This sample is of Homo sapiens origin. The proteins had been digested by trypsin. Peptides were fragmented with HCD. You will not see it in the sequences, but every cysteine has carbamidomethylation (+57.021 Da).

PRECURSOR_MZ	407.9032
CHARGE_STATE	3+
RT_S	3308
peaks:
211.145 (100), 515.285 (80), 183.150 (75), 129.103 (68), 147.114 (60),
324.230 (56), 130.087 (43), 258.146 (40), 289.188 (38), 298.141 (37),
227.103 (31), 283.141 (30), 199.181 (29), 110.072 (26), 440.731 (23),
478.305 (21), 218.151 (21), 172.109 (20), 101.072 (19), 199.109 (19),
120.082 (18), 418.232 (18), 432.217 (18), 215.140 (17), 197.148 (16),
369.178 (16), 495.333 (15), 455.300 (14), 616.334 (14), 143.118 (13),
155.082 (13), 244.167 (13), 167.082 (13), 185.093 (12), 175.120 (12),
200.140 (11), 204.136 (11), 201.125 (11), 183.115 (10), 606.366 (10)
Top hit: PLLPGQTPEAAK
P(correct): 0.99
Modified residues: none | Molecular formula: C55H92N14O17 | Calculated monoisotopic mass: 1220.6765 Da | Precursor error: +9.2 ppm | Bond coverage: 9 of 11 | Source protein: Protein NDRG2 (NDRG2, Q9UN36) | Position in protein: 14-25 | Species: Homo sapiens | Measured neutral mass: 1220.688 Da
Ions assigned:
- b2+, 211.145
- y5+, 515.285
- a2+, 183.150
- y1-H2O+, 129.103
- y1+, 147.114
- b3+, 324.230
- y1-NH3+, 130.087
- y5++, 258.146
- y3+, 289.188
- int(PEA), 298.141
- int(PE), 227.103
- int(PGQ), 283.141
- y9-H2O++, 440.731
- b5+, 478.305
- y2+, 218.151
- Q immonium, 101.072
- int(TP), 199.109
- y4+, 418.232
- int(PEAA), 369.178
- y6+, 616.334
- int(PG), 155.082
- y2-H2O+, 200.140
- y2-NH3+, 201.125
- b6+, 606.366